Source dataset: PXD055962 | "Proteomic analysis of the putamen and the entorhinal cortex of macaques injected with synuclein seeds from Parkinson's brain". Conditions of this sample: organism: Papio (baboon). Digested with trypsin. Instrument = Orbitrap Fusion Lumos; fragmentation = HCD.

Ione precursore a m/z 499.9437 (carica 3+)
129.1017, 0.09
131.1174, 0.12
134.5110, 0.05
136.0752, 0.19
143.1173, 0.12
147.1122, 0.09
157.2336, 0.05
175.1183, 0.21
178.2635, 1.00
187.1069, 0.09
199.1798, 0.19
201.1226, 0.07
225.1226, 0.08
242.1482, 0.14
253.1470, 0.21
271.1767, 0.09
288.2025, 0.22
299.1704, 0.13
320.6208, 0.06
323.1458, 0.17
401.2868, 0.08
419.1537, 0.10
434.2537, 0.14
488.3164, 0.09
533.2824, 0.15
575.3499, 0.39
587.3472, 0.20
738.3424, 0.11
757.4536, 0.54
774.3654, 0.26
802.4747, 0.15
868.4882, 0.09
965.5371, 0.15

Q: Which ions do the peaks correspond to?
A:
m/z 175.12: y1 +R
m/z 288.20: y2 +L
m/z 401.29: y3 +L
m/z 488.32: y4 +S
m/z 575.35: y5 +S
m/z 802.47: y7 +NI
m/z 965.54: y8 +Y
m/z 323.15: b3 +HGQ
m/z 533.28: b5 +PI
m/z 271.18: y2-NH3
m/z 136.08: Imm-Y

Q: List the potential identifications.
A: HGQPIYNISSLLR
Estimated confidence: 99%

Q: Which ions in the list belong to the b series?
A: b3 and b5.